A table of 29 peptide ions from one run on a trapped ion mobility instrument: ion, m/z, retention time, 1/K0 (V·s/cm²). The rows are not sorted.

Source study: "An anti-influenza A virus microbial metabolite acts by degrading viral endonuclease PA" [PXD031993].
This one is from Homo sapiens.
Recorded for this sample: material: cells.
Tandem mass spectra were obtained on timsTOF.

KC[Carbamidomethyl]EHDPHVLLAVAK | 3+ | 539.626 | 22.2 min | 0.907
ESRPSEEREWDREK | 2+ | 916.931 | 7.9 min | 1.075
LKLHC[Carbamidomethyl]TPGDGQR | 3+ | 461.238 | 8.4 min | 0.770
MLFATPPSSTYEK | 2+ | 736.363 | 47.9 min | 1.007
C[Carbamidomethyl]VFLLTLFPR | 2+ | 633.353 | 86.9 min | 0.956
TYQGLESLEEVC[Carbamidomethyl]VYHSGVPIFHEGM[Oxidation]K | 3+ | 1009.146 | 66.6 min | 1.092
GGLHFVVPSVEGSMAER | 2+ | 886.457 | 56.9 min | 1.110
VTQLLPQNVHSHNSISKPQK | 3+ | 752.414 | 17.9 min | 1.012
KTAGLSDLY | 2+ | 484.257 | 37.2 min | 0.824
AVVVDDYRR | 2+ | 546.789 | 14.7 min | 0.897
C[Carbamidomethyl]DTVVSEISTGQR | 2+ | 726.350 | 30.7 min | 0.992
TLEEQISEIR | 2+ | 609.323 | 38.7 min | 0.926
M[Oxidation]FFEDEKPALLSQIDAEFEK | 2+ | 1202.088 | 77.9 min | 1.298
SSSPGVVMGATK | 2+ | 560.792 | 18.8 min | 0.879
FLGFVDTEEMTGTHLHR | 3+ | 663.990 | 54.5 min | 0.915
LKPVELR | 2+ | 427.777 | 17.3 min | 0.805
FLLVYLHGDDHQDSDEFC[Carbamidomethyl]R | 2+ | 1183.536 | 56.4 min | 1.296
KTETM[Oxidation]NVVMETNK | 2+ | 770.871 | 11.4 min | 1.020
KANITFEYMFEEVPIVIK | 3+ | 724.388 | 83.4 min | 0.922
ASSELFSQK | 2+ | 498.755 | 20.8 min | 0.819
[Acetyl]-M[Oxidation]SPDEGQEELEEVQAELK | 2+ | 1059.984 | 49.8 min | 1.188
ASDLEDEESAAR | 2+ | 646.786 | 14.1 min | 0.927
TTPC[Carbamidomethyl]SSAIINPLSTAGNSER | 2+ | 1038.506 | 49.8 min | 1.176
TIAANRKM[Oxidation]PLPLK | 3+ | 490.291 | 34.3 min | 0.801
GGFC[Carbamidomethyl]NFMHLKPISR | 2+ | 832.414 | 47.9 min | 1.113
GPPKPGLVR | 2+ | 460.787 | 12.0 min | 0.831
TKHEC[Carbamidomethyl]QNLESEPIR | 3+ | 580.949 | 10.7 min | 0.868
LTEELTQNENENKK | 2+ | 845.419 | 12.0 min | 1.098
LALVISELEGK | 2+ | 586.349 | 65.2 min | 0.920